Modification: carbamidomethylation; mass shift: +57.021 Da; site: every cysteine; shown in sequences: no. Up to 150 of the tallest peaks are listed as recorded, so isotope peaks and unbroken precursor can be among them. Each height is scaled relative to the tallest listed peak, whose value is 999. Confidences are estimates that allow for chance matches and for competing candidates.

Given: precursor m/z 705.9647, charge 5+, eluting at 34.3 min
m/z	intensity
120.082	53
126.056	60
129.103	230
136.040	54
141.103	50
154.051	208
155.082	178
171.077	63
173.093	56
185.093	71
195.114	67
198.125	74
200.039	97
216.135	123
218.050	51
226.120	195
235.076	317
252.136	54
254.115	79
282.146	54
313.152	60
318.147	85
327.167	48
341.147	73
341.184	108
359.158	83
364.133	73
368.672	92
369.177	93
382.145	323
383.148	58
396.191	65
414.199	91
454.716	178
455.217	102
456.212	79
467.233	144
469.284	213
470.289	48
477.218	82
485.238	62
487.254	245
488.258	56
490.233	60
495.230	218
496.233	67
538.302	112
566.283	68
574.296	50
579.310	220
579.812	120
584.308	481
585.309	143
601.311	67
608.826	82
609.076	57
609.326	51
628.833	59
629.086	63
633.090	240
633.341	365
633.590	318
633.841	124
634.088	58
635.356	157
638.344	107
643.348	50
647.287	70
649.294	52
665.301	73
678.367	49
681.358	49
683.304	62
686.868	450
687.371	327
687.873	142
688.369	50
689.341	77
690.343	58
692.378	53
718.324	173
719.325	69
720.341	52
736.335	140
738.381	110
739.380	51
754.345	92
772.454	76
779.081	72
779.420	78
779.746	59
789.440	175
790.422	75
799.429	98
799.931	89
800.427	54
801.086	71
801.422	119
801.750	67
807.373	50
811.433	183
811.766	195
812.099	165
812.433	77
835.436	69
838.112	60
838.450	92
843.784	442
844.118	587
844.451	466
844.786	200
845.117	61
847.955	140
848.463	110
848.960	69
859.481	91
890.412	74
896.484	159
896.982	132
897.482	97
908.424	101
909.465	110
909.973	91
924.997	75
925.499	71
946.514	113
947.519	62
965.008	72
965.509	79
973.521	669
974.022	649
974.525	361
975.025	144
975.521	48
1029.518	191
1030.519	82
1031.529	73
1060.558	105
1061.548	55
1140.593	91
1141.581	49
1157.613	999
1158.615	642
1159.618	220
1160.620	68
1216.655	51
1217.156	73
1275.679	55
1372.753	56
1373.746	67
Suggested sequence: SM[+15.9949]FLSTAATAPPSSSKPGPPPQSKPNSSFRPPQK - 0.99
Modifications: oxidation on M2 | Elemental formula: C155H245N43O49S | Error: +4.2 ppm | Matched intensity: 74% | Bond coverage: 20 of 33 | Protein: Serine/threonine-protein kinase PAK 6 (PAK6, Q9NQU5) | Precursor neutral mass: 3524.787 Da | Order not fixed by the main ion series: S1-M2, S5-T6, A8-A10, S13-K16, P21-Q22, S23-K24, F29-R30, P31-K34
Assigned peaks:
| m/z | ion |
|---|---|
| 1157.613 | y10 |
| 973.521 | y18++ |
| 974.022 | y18++ iso1 |
| 1158.615 | y10 iso1 |
| 844.118 | y24+++ iso1 |
| 584.308 | PPSSSK internal |
| 844.451 | y24+++ iso2 |
| 686.868 | y12++ |
| 843.784 | y24+++ |
| 974.525 | y18++ iso2 |
| 687.371 | y12++ iso1 |
| 382.145 | b3 |
| 235.076 | b2 |
| 487.254 | PSSSK internal |
| 129.103 | y1-H2O |
| 1159.618 | y10 iso2 |
| 579.310 | y10++ |
| 495.230 | b4 |
| 469.284 | y4 |
| 844.786 | y24+++ iso3 |
| 226.120 | PQ internal |
| 811.766 | y23+++ iso1 |
| 811.433 | y23+++ |
| 155.082 | PG internal |
| 812.099 | y23+++ iso2 |
| 896.484 | y16++ |
| 635.356 | PPPQSK internal |
| 975.025 | y18++ iso3 |
| 467.233 | a4 |
| 585.309 | PPSSSK internal iso1 |
| 687.873 | y12++ iso2 |
| 847.955 | y15++ |
| 736.335 | b7-H2O |
| 896.982 | y16++ iso1 |
| 216.135 | SK internal |
| 579.812 | y10++ iso1 |
| 946.514 | y8 |
| 538.302 | PPQSK internal |
| 848.463 | y15++ iso1 |
| 341.184 | ATAP internal |
| 1060.558 | y9 |
| 908.424 | b9-H2O |
| 799.429 | y14++ |
| 897.482 | y16++ iso2 |
| 369.177 | PPSS internal |
| 754.345 | b7 |
| 1140.593 | y10-NH3 |
| 859.481 | y7 |
| 799.931 | y14++ iso1 |
| 318.147 | b3-CH4SO |
| 359.158 | PSSS internal |
| 477.218 | b4-H2O |
| 1030.519 | b11-CH4SO |
| 965.509 | y18-NH3++ iso1 |
| 456.212 | PPSSS internal |
| 779.420 | y22+++ iso1 |
| 812.433 | y23+++ iso3 |
| 689.341 | PNSSFR internal |
| 772.454 | y6 |
| 790.422 | y14-H2O++ |
| 924.997 | y17++ |
| 198.125 | PQ-CO internal |
| 1217.156 | y23++ iso1 |
| 1031.529 | b11-CH4SO iso1 |
| 364.133 | b3-H2O |
| 665.301 | b6-H2O |
| 965.008 | y18-NH3++ |
| 779.081 | y22+++ |
| 185.093 | PS internal |
| 925.499 | y17++ iso1 |
| 848.960 | y15++ iso2 |
| 1160.620 | y10 iso3 |
| 1373.746 | y12 iso1 |
| 195.114 | PP internal |
| 496.233 | b4 iso1 |
| 171.077 | b2-CH4SO |
| 683.304 | b6 |
| 947.519 | y8 iso1 |
| 313.152 | PQS internal |
| 383.148 | b3 iso1 |
| 690.343 | PNSSFR internal iso1 |
| 1372.753 | y12 |
| 488.258 | PSSSK internal iso1 |
| 173.093 | TA internal |
| 252.136 | PGP internal |
| 800.427 | y14++ iso2 |
| 282.146 | PPS internal |
| 120.082 | F immonium |
| 1216.655 | y23++ |
| 807.373 | b8-H2O |
| 688.369 | y12++ iso3 |
| 678.367 | y12-NH3++ |
| 470.289 | y4 iso1 |

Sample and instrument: Taxon: Homo sapiens. Peptides were produced with trypsin as the protease. The data were collected using HCD fragmentation.